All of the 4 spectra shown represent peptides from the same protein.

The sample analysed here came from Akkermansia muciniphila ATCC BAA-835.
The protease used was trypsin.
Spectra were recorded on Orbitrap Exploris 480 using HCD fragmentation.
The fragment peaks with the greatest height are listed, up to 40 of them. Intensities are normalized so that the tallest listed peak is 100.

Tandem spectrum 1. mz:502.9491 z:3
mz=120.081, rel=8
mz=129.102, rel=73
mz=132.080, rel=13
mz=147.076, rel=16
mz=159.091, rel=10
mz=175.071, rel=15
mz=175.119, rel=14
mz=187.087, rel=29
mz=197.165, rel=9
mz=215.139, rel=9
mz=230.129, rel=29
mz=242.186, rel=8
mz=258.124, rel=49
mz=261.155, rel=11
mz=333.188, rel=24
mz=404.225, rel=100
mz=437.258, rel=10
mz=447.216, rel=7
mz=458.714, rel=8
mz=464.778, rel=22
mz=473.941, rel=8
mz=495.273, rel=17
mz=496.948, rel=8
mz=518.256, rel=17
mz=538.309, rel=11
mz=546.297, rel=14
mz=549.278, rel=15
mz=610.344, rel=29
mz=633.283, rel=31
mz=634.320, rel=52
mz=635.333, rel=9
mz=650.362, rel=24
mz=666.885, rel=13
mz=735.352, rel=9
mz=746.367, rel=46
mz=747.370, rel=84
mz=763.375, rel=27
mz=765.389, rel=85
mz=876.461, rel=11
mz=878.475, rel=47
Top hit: SSLKSKLEMVAASR (confidence 99%)
Interpreted peaks: y(4) (404.23); y(11)++ (610.34); y(7) (763.38); y(3) (333.19); a(2) (147.08); b(2) (175.07); y(10)++ (546.30); y(1) (175.12); y(12)++ (666.89); y(8) (876.46); b(8)++ (437.26); y(13)+++ (473.94); parent-H2O+++ (496.95)
Probable second peptide in the scan: AWLDAGEGGK, 2+, precursor 502.25. Ions: b(2) (258.12); y(3) (261.16); y(5) (447.22); y(6) (518.26); y(7) (633.28); y(8) (746.37)

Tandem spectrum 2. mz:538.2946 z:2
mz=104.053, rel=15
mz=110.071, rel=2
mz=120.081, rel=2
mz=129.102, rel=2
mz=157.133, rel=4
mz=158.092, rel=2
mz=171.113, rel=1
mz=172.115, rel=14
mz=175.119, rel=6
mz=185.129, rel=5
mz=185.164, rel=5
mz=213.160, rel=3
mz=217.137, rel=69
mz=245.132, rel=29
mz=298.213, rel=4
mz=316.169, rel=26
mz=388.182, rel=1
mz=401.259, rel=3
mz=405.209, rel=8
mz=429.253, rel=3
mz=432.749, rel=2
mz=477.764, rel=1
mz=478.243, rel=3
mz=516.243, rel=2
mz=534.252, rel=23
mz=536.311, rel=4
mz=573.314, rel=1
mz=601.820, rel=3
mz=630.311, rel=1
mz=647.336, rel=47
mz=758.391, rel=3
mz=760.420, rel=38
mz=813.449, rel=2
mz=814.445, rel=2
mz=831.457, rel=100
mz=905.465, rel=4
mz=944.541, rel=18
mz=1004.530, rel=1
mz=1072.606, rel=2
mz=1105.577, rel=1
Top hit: MLALLETER (confidence 99%)
Interpreted peaks: y(7) (831.46); a(2) (217.14); y(5) (647.34); y(6) (760.42); b(2) (245.13); b(3) (316.17); y(4) (534.25); y(8) (944.54); imm M (104.05); y(3) (405.21); y(1) (175.12); LA internal (185.13); LAL internal (298.21); LA-CO internal (157.13); b(4) (429.25); a(4) (401.26); y(4)-H2O (516.24); y(1)-NH3 (158.09); y(7)-H2O M+1 (814.45); y(7)-H2O (813.45); y(3)-NH3 (388.18); y(5)-NH3 (630.31)
Probable second peptide in the scan: GGINAPTVFNAAFHAK, 3+, precursor 538.95. Ions: y(5) (573.31); y(7) (758.39); y(8) (905.47); y(9) (1004.53); y(10) (1105.58)

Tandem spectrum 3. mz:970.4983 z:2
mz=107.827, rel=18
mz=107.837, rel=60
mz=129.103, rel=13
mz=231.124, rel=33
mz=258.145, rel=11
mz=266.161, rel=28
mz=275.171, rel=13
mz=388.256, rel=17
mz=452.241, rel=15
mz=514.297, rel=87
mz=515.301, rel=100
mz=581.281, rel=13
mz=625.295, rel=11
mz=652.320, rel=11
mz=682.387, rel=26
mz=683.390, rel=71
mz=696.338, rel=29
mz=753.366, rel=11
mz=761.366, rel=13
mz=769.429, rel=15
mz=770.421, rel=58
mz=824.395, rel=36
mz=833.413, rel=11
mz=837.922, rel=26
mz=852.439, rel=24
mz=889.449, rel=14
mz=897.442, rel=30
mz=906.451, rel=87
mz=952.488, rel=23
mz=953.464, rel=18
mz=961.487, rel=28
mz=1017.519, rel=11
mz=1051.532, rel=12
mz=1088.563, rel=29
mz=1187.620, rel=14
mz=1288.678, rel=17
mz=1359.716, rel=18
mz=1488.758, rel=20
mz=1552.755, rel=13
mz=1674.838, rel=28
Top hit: KHWEATVAQKEEDLQK (confidence 99%)
Interpreted peaks: y(15)++ (906.45); b(15)++ (897.44); y(9) (1088.56); parent-H2O++ (961.49); y(14) (1674.84); b(2) (266.16); y(14)++ (837.92); b(7) (852.44); y(13) (1488.76); y(12) (1359.72); y(11) (1288.68); y(3) (388.26); b(3) (452.24); y(10) (1187.62); y(7) (889.45); y(1)-H2O (129.10); b(13) (1552.76); b(4) (581.28); y(6) (761.37); y(2) (275.17); b(9) (1051.53); b(5) (652.32); y(8) (1017.52); y(2)-NH3 (258.15); b(14)++ (833.41); b(6) (753.37)

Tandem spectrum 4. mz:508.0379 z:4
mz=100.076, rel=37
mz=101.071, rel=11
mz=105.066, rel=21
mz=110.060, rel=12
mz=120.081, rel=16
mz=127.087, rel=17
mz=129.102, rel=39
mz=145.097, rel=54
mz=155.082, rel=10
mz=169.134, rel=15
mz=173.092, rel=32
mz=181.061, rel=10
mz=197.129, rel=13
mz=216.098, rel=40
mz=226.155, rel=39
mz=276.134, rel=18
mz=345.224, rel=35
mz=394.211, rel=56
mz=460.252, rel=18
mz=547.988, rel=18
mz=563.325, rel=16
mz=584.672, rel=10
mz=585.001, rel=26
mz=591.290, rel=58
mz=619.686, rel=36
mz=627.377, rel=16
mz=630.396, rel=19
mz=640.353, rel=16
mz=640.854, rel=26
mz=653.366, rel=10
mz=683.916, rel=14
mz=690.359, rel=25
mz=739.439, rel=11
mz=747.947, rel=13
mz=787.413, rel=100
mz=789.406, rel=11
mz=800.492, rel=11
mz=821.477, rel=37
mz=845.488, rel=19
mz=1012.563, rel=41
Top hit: ATSQFQIKLPKPVMDIGR (confidence 99%)
Interpreted peaks: y(7) (787.41); y(5) (591.29); y(7)++ (394.21); a(2) (145.10); y(9) (1012.56); SQ internal (216.10); PK internal (226.16); y(14)++ (821.48); y(16)+++ (619.69); y(3) (345.22); b(2) (173.09); y(6) (690.36); y(14)+++ (547.99); y(4) (460.25); QF internal (276.13); y(11)++ (627.38); y(10)++ (563.33); imm F (120.08); PV-CO internal (169.13); y(12)++ (683.92); y(13)++ (747.95); PV internal (197.13); y(13)-NH3++ (739.44); imm Q (101.07); y(17)+++ (653.37); b(2)-H2O (155.08)

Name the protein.
Capsular exopolysaccharide family (Amuc_1413, B2UKW3).

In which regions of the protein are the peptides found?
ATSQFQIKLPKPVMDIGR (53-70), MLALLETER (310-318), SSLKSKLEMVAASR (333-346), KHWEATVAQKEEDLQK (347-362).

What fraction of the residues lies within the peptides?
They cover 8% of the protein, 57 of its 735 residues.